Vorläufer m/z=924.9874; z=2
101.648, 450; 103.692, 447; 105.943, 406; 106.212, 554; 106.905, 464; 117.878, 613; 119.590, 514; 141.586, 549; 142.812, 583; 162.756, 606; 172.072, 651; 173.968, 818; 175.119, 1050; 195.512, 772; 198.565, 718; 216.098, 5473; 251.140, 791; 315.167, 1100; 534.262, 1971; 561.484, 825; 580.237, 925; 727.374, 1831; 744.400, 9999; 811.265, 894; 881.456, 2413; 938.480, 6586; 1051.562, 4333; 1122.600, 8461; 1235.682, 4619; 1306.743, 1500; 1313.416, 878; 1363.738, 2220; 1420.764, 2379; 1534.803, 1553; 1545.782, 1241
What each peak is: 175.119 -> y1, 534.262 -> y6, 744.400 -> y8, 881.456 -> y9, 938.480 -> y10, 1051.562 -> y11, 1122.600 -> y12, 1235.682 -> y13, 1363.738 -> y15, 1420.764 -> y16, 1534.803 -> y17, 216.098 -> b2, 315.167 -> b3, 727.374 -> b8, 172.072 -> internal-NG
Shortlist: {"TNVNGGAIALGHPLGGSGTR": 0.99}
Elemental formula: C77H129N27O26 | Calculated monoisotopic mass: 1847.9602 Da | Mass error: +0.0 ppm | Share of listed intensity explained: 79% | Cleavages seen: 12 of 19 | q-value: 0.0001 | Source protein: Acetyl-CoA acyltransferase 2 (ACAA2, A0ABI7Y556) | Neutral mass: 1847.960 Da | Order not fixed by the main ion series: T1-N2, G6-A7, P13-L14, G15-T19

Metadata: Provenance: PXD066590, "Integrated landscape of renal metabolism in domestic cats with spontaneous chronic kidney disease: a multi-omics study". The sample material stems from Felis catus. Conditions of this sample: material: kidney medulla. Cleaved with trypsin. Source instrument: Orbitrap Fusion Lumos.